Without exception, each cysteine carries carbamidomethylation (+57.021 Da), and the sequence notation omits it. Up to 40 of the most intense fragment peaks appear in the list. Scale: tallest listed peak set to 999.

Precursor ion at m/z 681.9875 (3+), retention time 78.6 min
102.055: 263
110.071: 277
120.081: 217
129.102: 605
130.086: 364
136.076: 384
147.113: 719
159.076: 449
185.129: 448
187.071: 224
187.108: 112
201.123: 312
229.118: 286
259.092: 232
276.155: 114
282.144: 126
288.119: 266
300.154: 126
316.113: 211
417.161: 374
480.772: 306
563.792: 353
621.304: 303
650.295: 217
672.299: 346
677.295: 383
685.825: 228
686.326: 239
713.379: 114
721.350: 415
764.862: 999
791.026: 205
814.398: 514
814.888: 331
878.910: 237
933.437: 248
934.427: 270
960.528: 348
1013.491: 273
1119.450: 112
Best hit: TGEEVSAEDLGGADLHCRK - 0.99
Molecular formula: C82H134N26O33S
Monoisotopic mass: 2042.9327 Da
Share of listed intensity explained: 70%
Protein match: Methylcrotonoyl-CoA carboxylase beta chain, mitochondrial (MCCC2, Q9HCC0)
Protein positions: 251-269
Organism: Homo sapiens
Order taken from the database: T1-G2, G11-D14, L15-R18
Peaks accounted for: 102.055 = imm(E), 110.071 = imm(H), 129.102 = y1-H2O, 130.086 = y1-NH3, 147.113 = y1, 159.076 = b2, 187.071 = internal GE, 187.108 = internal VS, 201.123 = internal EV-CO, 229.118 = internal EV, 259.092 = internal EE, 288.119 = b3, 300.154 = internal ADL, 316.113 = internal GEE, 417.161 = b4, 563.792 = y10++, 621.304 = y11++, 685.825 = y12++, 686.326 = y12++ isotope, 713.379 = y5, 721.350 = y13++, 764.862 = y14++, 814.398 = y15++, 878.910 = y16++, 934.427 = y17-H2O++, 1013.491 = y9

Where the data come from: The sample under study is from Homo sapiens. Sample conditions: material: colorectal tissue, microdissected cells (FFPE); clinical group: adenoma. MS2 fragmentation method: HCD.